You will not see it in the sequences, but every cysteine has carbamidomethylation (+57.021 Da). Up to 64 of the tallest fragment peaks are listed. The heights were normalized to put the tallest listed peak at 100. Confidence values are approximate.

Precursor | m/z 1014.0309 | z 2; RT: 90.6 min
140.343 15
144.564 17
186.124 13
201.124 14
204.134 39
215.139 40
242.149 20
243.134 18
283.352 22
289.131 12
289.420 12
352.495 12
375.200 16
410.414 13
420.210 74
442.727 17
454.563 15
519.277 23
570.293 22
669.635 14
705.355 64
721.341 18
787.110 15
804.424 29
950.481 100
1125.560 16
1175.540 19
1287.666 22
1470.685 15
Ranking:
1) EIIQQQQNQLVWVSEGK 90%
Matched intensity: 47%
Cleavages seen: 7 of 16
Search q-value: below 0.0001
From protein: Zona occludens protein 1 (tjp1a, A0A8C4HU27)
Position in protein: 905-921
Peaks accounted for:
204.134	y2
420.210	y4
519.277	y5
705.355	y6
804.424	y7
1287.666	y11
243.134	b2
186.124	y2-H2O
215.139	a2
242.149	int. IQ

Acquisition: The biological material was derived from Dicentrarchus labrax. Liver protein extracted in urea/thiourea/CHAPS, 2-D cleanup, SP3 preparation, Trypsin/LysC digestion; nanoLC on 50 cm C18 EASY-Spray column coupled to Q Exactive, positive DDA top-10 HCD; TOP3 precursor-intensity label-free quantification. Recorded for this sample: material: liver; time: 85 days of feeding. Proteolysis was carried out with trypsin. The instrument was Q Exactive.